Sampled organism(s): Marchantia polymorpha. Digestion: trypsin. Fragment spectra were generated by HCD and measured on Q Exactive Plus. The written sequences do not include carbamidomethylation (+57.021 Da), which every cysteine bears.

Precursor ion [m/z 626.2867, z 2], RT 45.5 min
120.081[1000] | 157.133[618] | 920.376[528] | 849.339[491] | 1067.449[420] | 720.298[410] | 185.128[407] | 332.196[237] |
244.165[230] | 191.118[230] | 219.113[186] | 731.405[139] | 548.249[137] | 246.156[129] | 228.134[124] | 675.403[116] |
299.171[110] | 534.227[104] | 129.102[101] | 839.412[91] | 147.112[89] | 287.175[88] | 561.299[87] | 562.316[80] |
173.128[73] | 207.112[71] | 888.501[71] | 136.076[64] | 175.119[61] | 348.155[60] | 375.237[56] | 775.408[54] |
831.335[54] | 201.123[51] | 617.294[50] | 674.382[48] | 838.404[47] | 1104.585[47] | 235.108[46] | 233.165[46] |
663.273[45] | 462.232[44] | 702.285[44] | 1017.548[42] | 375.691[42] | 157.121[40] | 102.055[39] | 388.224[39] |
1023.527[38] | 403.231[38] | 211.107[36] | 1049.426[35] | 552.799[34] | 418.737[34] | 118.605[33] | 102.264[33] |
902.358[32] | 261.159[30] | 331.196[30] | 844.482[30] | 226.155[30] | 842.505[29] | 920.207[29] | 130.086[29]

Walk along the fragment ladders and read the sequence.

Precursor: m/z 626.2867; charge: 2+; neutral mass: 1250.559 Da.

y series, read from the C-terminus, starting from water plus a proton (19.018):
y1 147.112: +128.094 = K
y2 244.165: +97.053 = P
y3 331.196: +87.031 = S
y4 388.224: +57.028 = G
y5 548.249: +160.025 = C(+57.02)
y6 663.273: +115.024 = D
y7 720.298: +57.025 = G
y8 849.339: +129.041 = E
y9 920.376: +71.037 = A
y10 1067.449: +147.073 = F
From the final y ion to the whole peptide (MH+): 184.12 = tentatively A + L/I, order unknown

b ladder, starting at 1.007 for a proton, read from the N-terminus:
b2 185.128: +184.121 = tentatively A + L/I, order unknown
b3 332.196: +147.068 = F
b4 403.231: +71.035 = A

So far the sequence reads <gap 184.121>FAEGDCGSPK, with masses in place of the unread parts.

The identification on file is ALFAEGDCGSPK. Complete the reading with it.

184.121 = AL (calculated 184.121)
Peptide mass: 1250.560 Da (calculated).

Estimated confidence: 99%
Peak assignments:
102.055 imm E
120.081 imm F
129.102 y1-H2O
130.086 y1-NH3
147.112 y1
157.133 a2
185.128 b2
191.118 FA-CO internal
219.113 FA internal
226.155 y2-H2O
233.165 LF-CO internal
244.165 y2
261.159 LF internal
331.196 y3
332.196 b3
348.155 FAE internal
375.237 a4
388.224 y4
403.231 b4
534.227 y10^2
548.249 y5
663.273 y6
702.285 y7-H2O
720.298 y7
831.335 y8-H2O
849.339 y8
902.358 y9-H2O
920.376 y9
1049.426 y10-H2O
1067.449 y10